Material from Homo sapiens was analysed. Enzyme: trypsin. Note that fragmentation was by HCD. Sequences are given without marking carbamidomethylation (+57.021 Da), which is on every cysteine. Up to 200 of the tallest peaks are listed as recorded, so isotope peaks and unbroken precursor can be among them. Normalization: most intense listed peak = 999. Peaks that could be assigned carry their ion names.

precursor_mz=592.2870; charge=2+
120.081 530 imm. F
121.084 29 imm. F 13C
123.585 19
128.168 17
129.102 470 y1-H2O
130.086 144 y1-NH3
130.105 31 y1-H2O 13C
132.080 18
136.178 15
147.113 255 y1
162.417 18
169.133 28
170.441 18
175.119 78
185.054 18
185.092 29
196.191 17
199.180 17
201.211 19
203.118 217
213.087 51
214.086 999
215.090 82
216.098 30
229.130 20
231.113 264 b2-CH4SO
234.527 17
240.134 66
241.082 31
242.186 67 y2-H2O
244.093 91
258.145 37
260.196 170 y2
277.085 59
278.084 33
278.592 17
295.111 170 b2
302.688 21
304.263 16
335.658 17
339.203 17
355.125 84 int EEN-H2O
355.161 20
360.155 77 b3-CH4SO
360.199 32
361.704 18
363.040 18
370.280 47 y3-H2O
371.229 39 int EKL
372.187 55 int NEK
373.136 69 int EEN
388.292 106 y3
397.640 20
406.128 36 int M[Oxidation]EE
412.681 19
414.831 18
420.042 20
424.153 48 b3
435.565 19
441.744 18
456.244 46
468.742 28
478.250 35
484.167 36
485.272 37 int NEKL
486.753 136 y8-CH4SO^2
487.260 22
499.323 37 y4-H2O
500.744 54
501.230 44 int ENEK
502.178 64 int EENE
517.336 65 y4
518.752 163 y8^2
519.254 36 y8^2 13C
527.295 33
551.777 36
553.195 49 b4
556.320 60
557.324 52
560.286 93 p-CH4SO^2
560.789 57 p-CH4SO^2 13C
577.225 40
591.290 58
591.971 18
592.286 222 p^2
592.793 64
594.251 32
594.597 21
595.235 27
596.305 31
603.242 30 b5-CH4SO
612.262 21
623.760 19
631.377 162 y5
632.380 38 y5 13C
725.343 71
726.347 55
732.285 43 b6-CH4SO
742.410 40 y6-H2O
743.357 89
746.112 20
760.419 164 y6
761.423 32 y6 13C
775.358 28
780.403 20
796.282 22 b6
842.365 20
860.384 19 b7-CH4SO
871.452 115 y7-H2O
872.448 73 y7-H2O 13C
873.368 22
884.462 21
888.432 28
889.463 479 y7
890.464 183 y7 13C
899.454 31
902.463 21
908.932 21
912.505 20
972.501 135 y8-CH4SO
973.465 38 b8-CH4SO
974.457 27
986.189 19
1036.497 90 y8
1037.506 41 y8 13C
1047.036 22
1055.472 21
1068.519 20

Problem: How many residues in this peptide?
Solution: Residue count: 9.

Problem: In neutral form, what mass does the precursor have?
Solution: First m/z − 1.00728, then × 2: 1182.559 Da.

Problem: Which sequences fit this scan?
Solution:
1. FM[Oxidation]EENEKLK (very high)

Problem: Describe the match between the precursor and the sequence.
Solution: A theoretical m/z of 592.2868 puts the error at +0.3 ppm.

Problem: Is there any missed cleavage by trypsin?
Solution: Yes, 1; the enzyme did not cut after K7.